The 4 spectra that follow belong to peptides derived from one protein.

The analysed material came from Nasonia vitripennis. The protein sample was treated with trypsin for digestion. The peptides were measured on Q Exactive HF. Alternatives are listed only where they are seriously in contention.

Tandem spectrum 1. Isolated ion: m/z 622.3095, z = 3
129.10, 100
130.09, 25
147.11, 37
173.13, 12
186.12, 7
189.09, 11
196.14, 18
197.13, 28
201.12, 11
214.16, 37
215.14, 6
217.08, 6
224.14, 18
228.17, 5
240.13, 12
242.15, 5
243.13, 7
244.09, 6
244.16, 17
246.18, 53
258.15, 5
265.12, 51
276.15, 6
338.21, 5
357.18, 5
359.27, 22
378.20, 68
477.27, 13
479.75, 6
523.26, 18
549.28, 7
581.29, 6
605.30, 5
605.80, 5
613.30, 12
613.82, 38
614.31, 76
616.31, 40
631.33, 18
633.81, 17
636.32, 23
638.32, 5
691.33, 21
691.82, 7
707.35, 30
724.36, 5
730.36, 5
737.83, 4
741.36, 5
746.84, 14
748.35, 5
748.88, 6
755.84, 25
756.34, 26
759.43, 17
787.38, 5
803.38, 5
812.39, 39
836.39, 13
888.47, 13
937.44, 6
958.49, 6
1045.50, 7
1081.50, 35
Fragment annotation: y1 +K at 147.11, y2 +E at 276.15, y5 +TTA at 549.28, y6 +S at 636.32, y7 +A at 707.35, y8 +E at 836.39, y9 +T at 937.44, y11 +GS at 1081.50, y12^2 +K at 605.30, y13^2 +G at 633.81, y14^2 +D at 691.33, y15^2 +E at 755.84, y16^2 +I at 812.39, b2 +QI at 242.15, y1-H2O at 129.10, y1-NH3 at 130.09, y2-H2O at 258.15, y15-H2O^2 at 746.84, y16-H2O^2 at 803.38, b2-H2O at 224.14, b3-NH3 at 338.21, b5-H2O at 581.29, b6-H2O at 638.32, a2 at 214.16, precursor-H2O^3 at 616.31, y15^2 13C at 756.34
Peptide candidates:
1) QIIEDGKGSTEASTTAEK (99%)

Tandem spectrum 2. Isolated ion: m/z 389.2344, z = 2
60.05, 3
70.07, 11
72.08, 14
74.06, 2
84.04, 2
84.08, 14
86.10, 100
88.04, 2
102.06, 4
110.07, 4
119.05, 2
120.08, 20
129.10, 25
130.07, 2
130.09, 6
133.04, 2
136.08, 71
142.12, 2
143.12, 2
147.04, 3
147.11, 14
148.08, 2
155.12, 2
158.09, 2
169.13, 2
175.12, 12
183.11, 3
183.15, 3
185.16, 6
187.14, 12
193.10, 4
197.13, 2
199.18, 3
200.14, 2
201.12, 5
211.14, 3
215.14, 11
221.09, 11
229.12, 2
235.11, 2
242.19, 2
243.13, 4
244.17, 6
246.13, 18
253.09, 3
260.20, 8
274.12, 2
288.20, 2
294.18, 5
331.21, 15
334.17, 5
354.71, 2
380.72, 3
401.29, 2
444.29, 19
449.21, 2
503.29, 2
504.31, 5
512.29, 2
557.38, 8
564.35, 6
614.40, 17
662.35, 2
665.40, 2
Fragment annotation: y1 +R at 175.12, y3 +GV at 331.21, y4 +L at 444.29, y5 +L at 557.38, y6 +G at 614.40, b2 +YG at 221.09, b3 +L at 334.17, y1-NH3 at 158.09, a2 at 193.10, precursor-NH3^2 at 380.72, immonium V at 72.08, immonium L/I at 86.10, immonium Y at 136.08
Peptide candidates:
1) YGLLGVR (98%)

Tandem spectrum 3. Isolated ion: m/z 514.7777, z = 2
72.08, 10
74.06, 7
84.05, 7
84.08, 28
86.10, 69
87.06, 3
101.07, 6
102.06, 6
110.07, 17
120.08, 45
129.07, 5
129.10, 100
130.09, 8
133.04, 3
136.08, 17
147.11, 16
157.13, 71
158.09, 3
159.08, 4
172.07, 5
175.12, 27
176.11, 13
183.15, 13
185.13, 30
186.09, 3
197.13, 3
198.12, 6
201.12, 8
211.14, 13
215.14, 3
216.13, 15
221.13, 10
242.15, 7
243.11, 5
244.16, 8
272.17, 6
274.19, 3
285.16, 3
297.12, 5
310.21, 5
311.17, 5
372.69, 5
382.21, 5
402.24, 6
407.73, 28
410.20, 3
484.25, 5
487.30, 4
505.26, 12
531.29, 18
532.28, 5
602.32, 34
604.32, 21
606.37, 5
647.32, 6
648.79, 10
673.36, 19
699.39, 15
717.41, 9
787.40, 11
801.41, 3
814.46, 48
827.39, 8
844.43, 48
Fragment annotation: y1 +R at 175.12, y2 +V at 274.19, y3 +Q at 402.24, y4 +E at 531.29, y5 +A at 602.32, y6 +A at 673.36, y7 +N at 787.40, y8 +G at 844.43, b2 +AL at 185.13, b3 +G at 242.15, y1-NH3 at 158.09, y8-NH3 at 827.39, b5-NH3 at 410.20, a2 at 157.13, internal GNA at 243.11, internal LGN at 285.16, immonium V at 72.08, immonium E-H2O at 84.05, immonium L/I at 86.10, immonium N at 87.06, immonium Q at 101.07, immonium E at 102.06
Peptide candidates:
1) ALGNAAEQVR (99%)

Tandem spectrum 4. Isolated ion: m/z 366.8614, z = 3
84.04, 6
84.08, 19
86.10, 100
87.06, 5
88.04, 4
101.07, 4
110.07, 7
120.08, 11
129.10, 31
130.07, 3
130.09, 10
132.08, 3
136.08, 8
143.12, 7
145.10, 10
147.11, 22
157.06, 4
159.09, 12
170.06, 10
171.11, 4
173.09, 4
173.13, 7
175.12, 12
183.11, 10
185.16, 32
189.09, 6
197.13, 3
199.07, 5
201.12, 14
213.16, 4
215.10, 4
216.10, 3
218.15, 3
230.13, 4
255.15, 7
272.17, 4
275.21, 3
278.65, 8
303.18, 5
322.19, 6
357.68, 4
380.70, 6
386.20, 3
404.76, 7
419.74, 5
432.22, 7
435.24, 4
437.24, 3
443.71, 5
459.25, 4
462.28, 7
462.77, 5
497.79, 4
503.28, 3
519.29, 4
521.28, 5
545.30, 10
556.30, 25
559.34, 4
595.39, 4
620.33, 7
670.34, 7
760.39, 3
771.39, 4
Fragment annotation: y1 +R at 175.12, y2 +F at 322.19, y3 +H at 459.25, y3^2 at 230.13, y4 +P at 556.30, y4^2 at 278.65, y5 +N at 670.34, y6 +T at 771.39, y6^2 at 386.20, y7^2 +D at 443.71, b2 +LV at 213.16, a2 at 185.16, internal VD at 215.10, internal TN at 216.10, immonium L/I at 86.10, immonium N at 87.06, immonium D at 88.04, immonium H at 110.07, immonium F at 120.08
Peptide candidates:
1) LVDTNPHFR (99%)

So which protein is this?
Microtubule-actin cross-linking factor 1 (A0A7M7Q4I4).